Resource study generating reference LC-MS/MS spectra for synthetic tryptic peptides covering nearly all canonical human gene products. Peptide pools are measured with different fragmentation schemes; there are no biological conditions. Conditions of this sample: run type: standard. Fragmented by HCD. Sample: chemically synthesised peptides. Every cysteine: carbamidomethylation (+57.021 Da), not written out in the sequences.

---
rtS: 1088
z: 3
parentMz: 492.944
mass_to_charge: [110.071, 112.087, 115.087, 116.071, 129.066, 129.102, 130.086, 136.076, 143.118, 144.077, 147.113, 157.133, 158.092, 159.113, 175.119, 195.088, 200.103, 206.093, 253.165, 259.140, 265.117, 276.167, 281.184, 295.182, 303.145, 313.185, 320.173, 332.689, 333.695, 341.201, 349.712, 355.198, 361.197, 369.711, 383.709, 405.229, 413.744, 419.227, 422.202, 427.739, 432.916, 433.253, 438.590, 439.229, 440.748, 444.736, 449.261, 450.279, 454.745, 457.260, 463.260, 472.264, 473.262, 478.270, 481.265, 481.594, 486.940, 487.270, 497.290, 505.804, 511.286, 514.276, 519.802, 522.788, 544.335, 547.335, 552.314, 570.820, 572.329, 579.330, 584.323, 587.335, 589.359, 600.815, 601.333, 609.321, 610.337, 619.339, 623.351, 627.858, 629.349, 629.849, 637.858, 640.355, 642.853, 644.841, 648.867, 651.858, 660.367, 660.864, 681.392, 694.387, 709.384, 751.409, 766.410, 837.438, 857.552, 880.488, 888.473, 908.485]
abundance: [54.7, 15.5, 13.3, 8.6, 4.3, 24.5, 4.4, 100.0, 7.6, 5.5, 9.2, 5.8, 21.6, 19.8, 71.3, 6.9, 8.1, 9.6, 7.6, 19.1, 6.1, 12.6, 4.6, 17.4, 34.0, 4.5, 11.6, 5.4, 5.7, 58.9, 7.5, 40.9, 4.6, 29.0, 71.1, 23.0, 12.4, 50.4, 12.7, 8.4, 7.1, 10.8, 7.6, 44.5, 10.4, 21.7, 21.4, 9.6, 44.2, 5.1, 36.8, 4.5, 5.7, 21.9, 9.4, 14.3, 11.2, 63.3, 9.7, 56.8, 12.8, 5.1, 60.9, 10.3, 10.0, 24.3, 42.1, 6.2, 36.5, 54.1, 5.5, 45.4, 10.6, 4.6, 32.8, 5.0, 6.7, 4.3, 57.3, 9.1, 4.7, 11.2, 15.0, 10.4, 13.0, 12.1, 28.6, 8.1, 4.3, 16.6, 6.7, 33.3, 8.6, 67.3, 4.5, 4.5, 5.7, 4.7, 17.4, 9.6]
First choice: YRLRHGAALYTR
Confidence in the match: 99%
Monoisotopic mass: 1475.8110 Da
Explained intensity: 67%
Bond coverage: 11 of 11
Order not fixed by the main ion series: none
Assigned peaks: 175.12 y1, 276.17 y2, 439.23 y3, 552.31 y4, 623.35 y5, 694.39 y6, 751.41 y7, 888.47 y8, 444.74 y8^2, 522.79 y9^2, 579.33 y10^2, 438.59 y11^3, 320.17 b2, 433.25 b3, 589.36 b4, 295.18 b4^2, 427.74 b7^2, 463.26 b8^2, 519.80 b9^2, 601.33 b10^2, 651.86 b11^2, 158.09 y1-17, 259.14 y2-17, 422.20 y3-17, 514.28 y9-17^2, 570.82 y10-17^2, 648.87 y11-17^2, 303.15 b2-17, 572.33 b4-17, 709.38 b5-17, 355.20 b5-17^2, 766.41 b6-17, 383.71 b6-17^2, 419.23 b7-17^2, 908.49 b8-17, 454.75 b8-17^2, 511.29 b9-17^2, 642.85 b11-18^2, 486.94 precursor-18^3, 487.27 precursor-17^3, 129.07 internal GA, 195.09 internal HG, 200.10 internal GAA, 265.12 internal YT, 313.19 internal GAAL, 110.07 imm H, 112.09 imm R-17, 136.08 imm Y